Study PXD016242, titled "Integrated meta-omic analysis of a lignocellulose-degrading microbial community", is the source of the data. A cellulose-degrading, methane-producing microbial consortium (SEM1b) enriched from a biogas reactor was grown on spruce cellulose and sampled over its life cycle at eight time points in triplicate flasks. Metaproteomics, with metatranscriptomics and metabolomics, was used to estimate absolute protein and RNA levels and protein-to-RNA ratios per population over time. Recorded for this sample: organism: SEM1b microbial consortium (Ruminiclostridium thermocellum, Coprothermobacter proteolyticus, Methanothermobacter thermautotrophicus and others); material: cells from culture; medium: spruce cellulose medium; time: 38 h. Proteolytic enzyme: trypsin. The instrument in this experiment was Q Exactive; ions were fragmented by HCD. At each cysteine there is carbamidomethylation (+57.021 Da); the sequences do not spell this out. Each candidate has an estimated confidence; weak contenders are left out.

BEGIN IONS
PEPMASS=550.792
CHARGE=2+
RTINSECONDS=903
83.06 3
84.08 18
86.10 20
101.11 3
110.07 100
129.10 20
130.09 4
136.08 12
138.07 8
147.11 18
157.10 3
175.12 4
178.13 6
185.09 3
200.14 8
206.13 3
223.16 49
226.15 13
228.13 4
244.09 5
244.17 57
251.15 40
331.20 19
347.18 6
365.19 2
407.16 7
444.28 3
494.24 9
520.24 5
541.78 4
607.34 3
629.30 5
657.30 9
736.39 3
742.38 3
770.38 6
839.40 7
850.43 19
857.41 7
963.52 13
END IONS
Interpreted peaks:
110.07	H immonium
244.17	y2
223.16	a2
251.15	b2
129.10	y1-H2O
86.10	L/I immonium
850.43	y7
331.20	y3
84.08	K-NH3 immonium
147.11	y1
226.15	y2-H2O
963.52	y8
136.08	Y immonium
494.24	b4
657.30	b5
200.14	internal LN-CO
857.41	b7
839.40	b7-H2O
407.16	internal NEY
770.38	b6
347.18	b3-H2O
244.09	internal NE
520.24	internal LNEY
629.30	a5
541.78	precursor-H2O(2+)
130.09	y1-NH3
228.13	internal LN
101.11	K immonium
607.34	y5
157.10	internal SP-CO
742.38	a6
444.28	y4
185.09	internal SP
736.39	y6
365.19	b3
Top candidate: HLNEYLSPK (prob. 0.99)
Elemental formula: C50H77N13O15
Share of listed intensity explained: 96%
Bonds covered: 8 of 8
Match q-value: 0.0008
Observed mass: 1099.569 Da
Specificity: one end was not made by the enzyme